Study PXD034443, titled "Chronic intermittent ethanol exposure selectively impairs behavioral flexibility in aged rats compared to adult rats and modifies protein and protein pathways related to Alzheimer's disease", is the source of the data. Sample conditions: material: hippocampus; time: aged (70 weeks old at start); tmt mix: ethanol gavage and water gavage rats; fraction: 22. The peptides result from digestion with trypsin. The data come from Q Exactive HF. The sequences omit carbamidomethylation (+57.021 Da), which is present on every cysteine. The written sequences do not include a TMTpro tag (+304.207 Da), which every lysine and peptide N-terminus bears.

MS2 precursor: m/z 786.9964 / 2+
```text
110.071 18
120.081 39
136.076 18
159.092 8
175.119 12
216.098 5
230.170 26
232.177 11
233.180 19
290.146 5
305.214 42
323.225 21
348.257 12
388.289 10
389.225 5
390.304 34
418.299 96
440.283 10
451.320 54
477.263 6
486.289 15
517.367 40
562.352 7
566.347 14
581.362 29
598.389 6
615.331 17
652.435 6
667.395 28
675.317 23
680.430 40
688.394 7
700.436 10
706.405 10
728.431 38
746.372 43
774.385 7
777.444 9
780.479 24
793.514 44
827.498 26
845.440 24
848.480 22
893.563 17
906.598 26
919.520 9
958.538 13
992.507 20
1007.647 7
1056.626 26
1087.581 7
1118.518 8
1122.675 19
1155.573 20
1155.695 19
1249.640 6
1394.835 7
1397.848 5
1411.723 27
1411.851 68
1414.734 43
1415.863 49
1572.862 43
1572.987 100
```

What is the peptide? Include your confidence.
LVYLLTDK
Probability: 0.99
Close rivals: none close

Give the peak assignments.
Y immonium: 136.076
whole tag: 305.214
a1: 390.304
b1: 418.299
y1: 451.320
b2: 517.367
y2: 566.347
a3: 652.435
y3: 667.395
b3: 680.430
y4: 780.479
b4: 793.514
y5: 893.563
b5: 906.598
b6: 1007.647
y6: 1056.626
b7: 1122.675
y7: 1155.695
prec: 1572.987

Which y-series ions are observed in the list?
y1, y2, y3, y4, y5, y6 and y7.

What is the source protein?
Probable phospholipid-transporting ATPase IIB (Atp9b, D4ABB8), residues 462 to 469.

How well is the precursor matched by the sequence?
With a calculated m/z of 786.9965, the error comes to -0.1 ppm.

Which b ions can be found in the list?
b1, b2, b3, b4, b5, b6 and b7.